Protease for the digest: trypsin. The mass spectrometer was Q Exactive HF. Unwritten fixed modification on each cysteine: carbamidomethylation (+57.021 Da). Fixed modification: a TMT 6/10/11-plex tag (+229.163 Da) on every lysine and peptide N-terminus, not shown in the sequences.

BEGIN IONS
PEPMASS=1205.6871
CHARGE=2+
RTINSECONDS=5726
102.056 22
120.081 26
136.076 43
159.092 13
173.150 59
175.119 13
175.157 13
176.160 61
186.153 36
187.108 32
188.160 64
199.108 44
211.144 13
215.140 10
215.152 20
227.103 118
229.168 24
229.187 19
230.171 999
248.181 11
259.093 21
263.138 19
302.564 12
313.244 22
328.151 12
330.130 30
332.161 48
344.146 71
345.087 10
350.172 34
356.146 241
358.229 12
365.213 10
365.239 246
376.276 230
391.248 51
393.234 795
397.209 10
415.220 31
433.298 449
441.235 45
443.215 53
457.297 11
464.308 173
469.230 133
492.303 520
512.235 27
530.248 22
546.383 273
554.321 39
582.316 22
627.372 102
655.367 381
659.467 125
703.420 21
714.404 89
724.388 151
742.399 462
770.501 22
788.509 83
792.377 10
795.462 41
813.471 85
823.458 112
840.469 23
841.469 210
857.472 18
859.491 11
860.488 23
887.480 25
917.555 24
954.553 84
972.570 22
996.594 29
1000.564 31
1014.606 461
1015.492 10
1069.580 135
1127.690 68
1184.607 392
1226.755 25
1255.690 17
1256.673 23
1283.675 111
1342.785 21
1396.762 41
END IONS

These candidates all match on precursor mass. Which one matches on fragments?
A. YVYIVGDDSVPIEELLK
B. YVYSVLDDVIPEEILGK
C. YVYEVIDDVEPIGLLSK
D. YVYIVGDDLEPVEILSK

It's B: YVYSVLDDVIPEEILGK. The counts of b and y ions that match are 4 for A, 19 for B, 4 for C and 4 for D.

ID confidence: 99%
Fragment annotation:
102.056 E immonium
136.076 Y immonium
187.108 int. SV
199.108 int. PE-CO
211.144 int. IP
227.103 int. PE
230.171 cleaved tag
259.093 int. EE
263.138 int. VY
330.130 int. DDV
332.161 int. VYS-H2O
344.146 int. LDD
350.172 int. VYS
356.146 int. PEE
365.239 a1
376.276 y1
393.234 b1
415.220 int. SVLD
433.298 y2
443.215 int. VLDD
464.308 a2
469.230 int. IPEE
492.303 b2
546.383 y3
582.316 int. PEEIL
627.372 a3
655.367 b3
659.467 y4
714.404 a4
724.388 b4-H2O
742.399 b4
770.501 y5-H2O
788.509 y5
813.471 a5
823.458 b5-H2O
841.469 b5
917.555 y6
954.553 b6
996.594 y7-H2O
1000.564 y16-H2O^2
1014.606 y7
1069.580 b7
1127.690 y8
1184.607 b8
1226.755 y9
1283.675 b9
1396.762 b10